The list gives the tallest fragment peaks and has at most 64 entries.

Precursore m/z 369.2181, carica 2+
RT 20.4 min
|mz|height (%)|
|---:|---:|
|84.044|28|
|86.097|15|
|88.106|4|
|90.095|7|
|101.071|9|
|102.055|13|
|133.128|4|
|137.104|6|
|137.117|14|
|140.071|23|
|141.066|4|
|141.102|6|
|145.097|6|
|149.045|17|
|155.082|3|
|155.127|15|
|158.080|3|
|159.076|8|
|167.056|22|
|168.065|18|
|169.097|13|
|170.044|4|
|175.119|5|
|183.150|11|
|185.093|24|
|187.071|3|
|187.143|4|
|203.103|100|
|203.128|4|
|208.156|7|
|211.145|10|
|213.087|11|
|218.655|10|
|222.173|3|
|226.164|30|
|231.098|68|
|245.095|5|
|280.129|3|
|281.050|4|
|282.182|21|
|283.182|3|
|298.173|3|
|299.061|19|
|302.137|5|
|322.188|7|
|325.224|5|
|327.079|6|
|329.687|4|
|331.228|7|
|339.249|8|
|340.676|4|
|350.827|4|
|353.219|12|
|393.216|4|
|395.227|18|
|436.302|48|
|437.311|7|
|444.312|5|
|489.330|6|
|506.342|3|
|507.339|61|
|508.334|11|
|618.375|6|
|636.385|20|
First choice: TEAPLAK[Label:13C(6)15N(2)]
Conf.: 99%
PTMs: a heavy SILAC label on K7
Molecular formula: C26[13C]6H56N6[15N]2O11
Precursor error: +0.8 ppm
Matched intensity: 63%
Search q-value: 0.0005
Source protein: Microtubule-associated protein 4 (MAP4, P27816)
Protein positions: 554-560
Precursor neutral mass: 736.422 Da
Assigned peaks: {"84.044": "imm E-H2O", "86.097": "imm L/I", "102.055": "imm E", "137.117": "y1-H2O", "141.102": "internal-AP-CO", "155.127": "y1", "169.097": "internal-AP", "183.150": "internal-PL-CO", "203.103": "a2", "208.156": "y2-H2O", "211.145": "internal-PL", "213.087": "b2-H2O", "218.655": "y4++", "226.164": "y2", "231.098": "b2", "282.182": "internal-APL", "302.137": "b3", "339.249": "y3", "353.219": "internal-APLA", "436.302": "y4", "507.339": "y5", "618.375": "y6-H2O", "636.385": "y6"}

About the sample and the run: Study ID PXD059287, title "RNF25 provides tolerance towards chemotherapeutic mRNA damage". This sample is of Homo sapiens origin. Experimental condition: strain: HAP1; material: cells; dose: 5 µM; time: 4 hours; extract: diGly (ubiquitin remnant) peptide enrichment. The digestion used trypsin. Precursors were fragmented using HCD; instrument: Q Exactive Plus.